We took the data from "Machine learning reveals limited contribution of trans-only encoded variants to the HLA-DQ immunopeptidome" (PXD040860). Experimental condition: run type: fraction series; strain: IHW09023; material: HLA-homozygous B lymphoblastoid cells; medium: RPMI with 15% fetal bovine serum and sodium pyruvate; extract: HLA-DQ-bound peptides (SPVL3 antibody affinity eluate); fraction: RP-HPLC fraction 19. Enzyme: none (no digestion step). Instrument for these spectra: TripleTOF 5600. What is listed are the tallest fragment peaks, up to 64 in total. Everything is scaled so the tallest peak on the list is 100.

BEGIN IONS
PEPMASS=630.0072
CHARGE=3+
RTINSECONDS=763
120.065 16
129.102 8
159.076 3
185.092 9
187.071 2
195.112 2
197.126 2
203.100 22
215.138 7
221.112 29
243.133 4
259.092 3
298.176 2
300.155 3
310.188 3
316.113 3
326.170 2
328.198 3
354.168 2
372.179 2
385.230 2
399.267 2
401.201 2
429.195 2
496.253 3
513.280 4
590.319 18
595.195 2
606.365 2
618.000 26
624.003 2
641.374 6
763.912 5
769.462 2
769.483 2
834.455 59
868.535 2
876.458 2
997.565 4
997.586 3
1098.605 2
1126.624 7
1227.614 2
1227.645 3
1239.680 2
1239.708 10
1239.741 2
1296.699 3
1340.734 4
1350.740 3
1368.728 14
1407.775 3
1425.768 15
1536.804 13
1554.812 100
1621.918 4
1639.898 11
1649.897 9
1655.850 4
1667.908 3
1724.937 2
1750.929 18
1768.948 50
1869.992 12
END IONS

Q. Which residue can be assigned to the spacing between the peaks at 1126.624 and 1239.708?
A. Delta = 113.084; match: leucine or isoleucine (L/I) (residue mass 113.084).

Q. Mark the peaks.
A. 120.065 is y1, 159.076 is int. EG-CO, 187.071 is int. EG, 197.126 is int. IT-H2O, 203.100 is y2-H2O, 215.138 is int. IT, 221.112 is y2, 243.133 is int. EL, 259.092 is int. EE, 300.155 is int. LEG, 310.188 is b3-H2O, 316.113 is int. EGE, 328.198 is b3, 354.168 is int. EEL-H2O, 372.179 is int. EEL, 401.201 is int. GEIT, 429.195 is int. ELEG, 496.253 is b5-NH3, 513.280 is b5, 624.003 is parent-H2O 3+, 641.374 is b6, 769.462 is b7, 834.455 is b15 2+, 868.535 is b8, 876.458 is b16-NH3 2+, 997.586 is b9, 1126.624 is b10, 1239.708 is b11, 1350.740 is b12-H2O, 1368.728 is b12, 1407.775 is b13-H2O, 1425.768 is b13, 1536.804 is b14-H2O, 1554.812 is b14, 1639.898 is a15, 1649.897 is b15-H2O, 1667.908 is b15, 1750.929 is b16-H2O, 1768.948 is b16

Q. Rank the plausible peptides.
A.
1. KAQGQKKVEELEGEITT	secure

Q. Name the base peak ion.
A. The peak at m/z 1554.812 is assigned to b14, which represents the first 14 residues (KAQGQKKVEELEGE), charge 1+.

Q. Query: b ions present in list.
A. b3, b5, b6, b7, b8, b9, b10, b11, b12, b13, b14, b15 and b16.